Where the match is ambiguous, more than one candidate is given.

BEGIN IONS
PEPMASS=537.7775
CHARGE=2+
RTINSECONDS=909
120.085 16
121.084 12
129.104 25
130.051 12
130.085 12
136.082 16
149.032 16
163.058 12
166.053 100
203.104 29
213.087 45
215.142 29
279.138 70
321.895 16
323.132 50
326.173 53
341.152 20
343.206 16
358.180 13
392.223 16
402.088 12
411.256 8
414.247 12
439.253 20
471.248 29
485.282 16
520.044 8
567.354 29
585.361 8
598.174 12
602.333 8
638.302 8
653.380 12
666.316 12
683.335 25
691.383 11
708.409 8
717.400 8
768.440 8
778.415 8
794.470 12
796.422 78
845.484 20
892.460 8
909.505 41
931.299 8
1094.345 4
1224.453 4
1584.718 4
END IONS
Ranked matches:
#1 DNKPDLILM[Oxidation]	confident, 98%
Modified residues: oxidation on M9
Chemical formula: C46H79N11O16S
Monoisotopic mass: 1073.5427 Da
Precursor error: -2.1 ppm
Measured neutral mass: 1073.540 Da
Peptide ends: one end was not made by the enzyme
Fragment annotation:
166.053 → y1
213.087 → int(PD)
215.142 → y2-CH4SO
279.138 → y2
326.173 → int(PDL)
392.223 → y3
439.253 → int(PDLI)
666.316 → b6-NH3
683.335 → b6
778.415 → b7-H2O
796.422 → b7
845.484 → y7
909.505 → b8

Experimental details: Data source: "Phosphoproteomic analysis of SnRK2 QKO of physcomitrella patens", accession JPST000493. Sample conditions: organism: Physcomitrella patens. Proteolysis was carried out with trypsin. The measurements were made on TripleTOF 5600.